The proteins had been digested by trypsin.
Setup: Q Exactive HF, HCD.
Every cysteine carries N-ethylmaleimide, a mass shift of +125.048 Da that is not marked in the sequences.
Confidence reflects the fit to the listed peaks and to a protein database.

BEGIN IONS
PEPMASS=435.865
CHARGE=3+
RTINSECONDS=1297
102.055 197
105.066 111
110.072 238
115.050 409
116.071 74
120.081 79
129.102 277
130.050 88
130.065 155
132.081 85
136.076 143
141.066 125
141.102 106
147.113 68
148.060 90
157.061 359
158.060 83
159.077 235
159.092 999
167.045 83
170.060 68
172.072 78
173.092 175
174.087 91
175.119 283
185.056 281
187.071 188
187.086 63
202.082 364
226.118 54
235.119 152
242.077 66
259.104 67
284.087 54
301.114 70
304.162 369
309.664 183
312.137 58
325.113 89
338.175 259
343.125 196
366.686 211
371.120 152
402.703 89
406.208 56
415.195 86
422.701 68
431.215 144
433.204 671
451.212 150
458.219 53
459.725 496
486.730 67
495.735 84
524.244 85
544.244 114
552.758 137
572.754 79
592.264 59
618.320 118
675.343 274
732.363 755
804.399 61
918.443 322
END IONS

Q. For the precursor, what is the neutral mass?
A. Result 1304.573 Da; calc: (m/z − 1.00728) × 3.

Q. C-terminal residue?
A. Arginine, R.

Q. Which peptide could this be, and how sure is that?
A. SNGEWGK(+114.04)EER
Confidence: 0.99

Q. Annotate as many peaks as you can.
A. 102.055 is E immonium | 159.077 is int GE-CO | 159.092 is W immonium | 172.072 is int NG | 174.087 is a2 | 175.119 is y1 | 185.056 is b2-NH3 | 187.071 is int GE | 202.082 is b2 | 242.077 is b3-NH3 | 259.104 is b3 | 301.114 is int NGE | 304.162 is y2 | 338.175 is y4^2 | 366.686 is y5^2 | 371.120 is b4-NH3 | 415.195 is y3-H2O | 433.204 is y3 | 451.212 is y6-NH3^2 | 459.725 is y6^2 | 524.244 is y7^2 | 544.244 is y8-NH3^2 | 552.758 is y8^2 | 675.343 is y4 | 732.363 is y5 | 918.443 is y6

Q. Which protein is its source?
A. 32 kDa beta-galactoside-binding lectin (lec-1, P36573), residues 75 to 84.

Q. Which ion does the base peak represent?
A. m/z 159.092 is due to W immonium, that is, the immonium ion of tryptophan.

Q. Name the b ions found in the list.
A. b2 and b3.

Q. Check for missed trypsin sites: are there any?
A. No.